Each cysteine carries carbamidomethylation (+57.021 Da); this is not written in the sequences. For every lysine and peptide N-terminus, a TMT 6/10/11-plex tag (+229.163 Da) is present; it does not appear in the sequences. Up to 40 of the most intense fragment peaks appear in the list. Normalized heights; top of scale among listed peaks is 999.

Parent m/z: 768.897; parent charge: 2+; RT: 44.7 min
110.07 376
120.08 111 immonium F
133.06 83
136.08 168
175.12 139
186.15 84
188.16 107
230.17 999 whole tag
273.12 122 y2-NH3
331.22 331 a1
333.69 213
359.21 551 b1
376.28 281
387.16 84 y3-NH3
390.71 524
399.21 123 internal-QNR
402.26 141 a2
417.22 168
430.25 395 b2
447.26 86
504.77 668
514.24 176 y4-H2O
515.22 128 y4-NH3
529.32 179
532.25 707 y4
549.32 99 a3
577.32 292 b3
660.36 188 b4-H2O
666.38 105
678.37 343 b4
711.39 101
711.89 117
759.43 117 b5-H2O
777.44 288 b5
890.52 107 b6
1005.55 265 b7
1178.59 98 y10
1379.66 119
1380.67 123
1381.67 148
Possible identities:
* EAFTVIDQNRD	almost certain
Neutral mass: 1535.779 Da
Cleavage: one end was not made by the enzyme

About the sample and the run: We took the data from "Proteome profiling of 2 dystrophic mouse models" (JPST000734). The sample was prepared from Mus musculus. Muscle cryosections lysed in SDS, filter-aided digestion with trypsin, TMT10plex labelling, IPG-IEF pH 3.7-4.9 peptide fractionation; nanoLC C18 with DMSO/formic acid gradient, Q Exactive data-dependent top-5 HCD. Experimental condition: strain: C57BL/6 background; material: tibialis anterior muscle; health: mixed: healthy and Duchenne muscular dystrophy models; multiplexed genotypes: wild type, mdx, mdx52 (3 mice each); fraction: IEF fraction 29. Digest: trypsin. Note that the data were acquired on Q Exactive with HCD fragmentation.